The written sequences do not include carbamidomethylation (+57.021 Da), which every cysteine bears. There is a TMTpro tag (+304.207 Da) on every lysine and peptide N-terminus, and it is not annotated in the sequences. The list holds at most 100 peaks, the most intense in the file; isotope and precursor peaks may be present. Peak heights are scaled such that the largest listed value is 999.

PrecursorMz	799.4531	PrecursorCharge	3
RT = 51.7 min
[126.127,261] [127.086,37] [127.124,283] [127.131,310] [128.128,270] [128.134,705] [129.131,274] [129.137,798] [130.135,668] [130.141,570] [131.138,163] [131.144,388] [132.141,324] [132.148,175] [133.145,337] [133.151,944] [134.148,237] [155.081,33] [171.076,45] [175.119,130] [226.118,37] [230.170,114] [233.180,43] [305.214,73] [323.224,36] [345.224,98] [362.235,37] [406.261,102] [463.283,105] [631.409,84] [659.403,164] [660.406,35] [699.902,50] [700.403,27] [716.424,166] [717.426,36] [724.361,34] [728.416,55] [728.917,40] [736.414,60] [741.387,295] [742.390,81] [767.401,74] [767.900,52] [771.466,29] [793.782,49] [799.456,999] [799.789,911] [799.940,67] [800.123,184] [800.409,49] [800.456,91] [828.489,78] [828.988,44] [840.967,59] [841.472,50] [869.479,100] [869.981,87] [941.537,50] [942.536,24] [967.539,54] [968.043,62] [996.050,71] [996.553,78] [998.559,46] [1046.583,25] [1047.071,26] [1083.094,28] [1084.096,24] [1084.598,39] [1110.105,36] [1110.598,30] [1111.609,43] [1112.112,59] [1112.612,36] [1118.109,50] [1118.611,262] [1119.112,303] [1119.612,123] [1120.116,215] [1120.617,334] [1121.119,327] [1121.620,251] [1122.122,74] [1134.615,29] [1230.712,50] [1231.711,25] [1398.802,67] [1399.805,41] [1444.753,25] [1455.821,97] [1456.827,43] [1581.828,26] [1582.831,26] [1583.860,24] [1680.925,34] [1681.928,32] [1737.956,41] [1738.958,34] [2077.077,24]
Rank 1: TGPVGPQGPAGKP[+15.9949]GPEGLR
Confidence: 90%
Mods: oxidation on P13; Elemental formula: C93[13C]14H176N26[15N]4O31; Calculated mass: 2395.3469 Da; Share of listed intensity explained: 80%; Protein match: Collagen alpha-1(XI) chain (COL11A1, P12107); Position in protein: 1392-1410
Peak annotations: precursor+++ (799.456), tag reporter (133.151), precursor+++ isotope (799.789), tag reporter (129.137), tag reporter (128.134), tag reporter (130.135), tag reporter (130.141), tag reporter (131.144), tag reporter (133.145), tag reporter (132.141), tag reporter (127.131), y7+ (741.387), tag reporter (127.124), tag reporter (129.131), tag reporter (128.128), tag reporter (126.127), tag reporter (134.148), precursor+++ 2nd isotope (800.123), tag reporter (132.148), b5+ (716.424), b4+ (659.403), tag reporter (131.138), y1+ (175.119), b2+ (463.283), b1+ (406.261), y15++ (869.479), y3+ (345.224), y12+ (1455.821), precursor+++ 3rd isotope (800.456), y15++ isotope (869.981), a4+ (631.409), y7+ isotope (742.390), b12++ (828.489), y18++ isotope (996.553), cleaved tag (305.214), y18++ (996.050), y11+ (1398.802), y17++ isotope (968.043), y14++ (840.967), y12++ (728.416), y17++ (967.539), y11++ (699.902), y14++ isotope (841.472), b7+ (941.537), y9+ (1230.712), precursor-NH3+++ (793.782), b8+ (998.559), internal-P[+15.9949]G (171.076), b12++ isotope (828.988), y12+ isotope (1456.827), y11+ isotope (1399.805), y15+ (1737.956), y12++ isotope (728.917), internal-GP-CO (127.086), internal-PQ (226.118), b5+ isotope (717.426), b4+ isotope (660.406), y7-NH3+ (724.361), y14+ (1680.925), y15+ isotope (1738.958), internal-GP (155.081), y14+ isotope (1681.928), internal-PAGKP[+15.9949] (771.466), y11++ isotope (700.403), y9+ isotope (1231.711), b7+ isotope (942.536)

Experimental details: Origin (species): Homo sapiens. The digesting enzyme was trypsin. Fragmentation was carried out by HCD, with Orbitrap Exploris 480 as the instrument.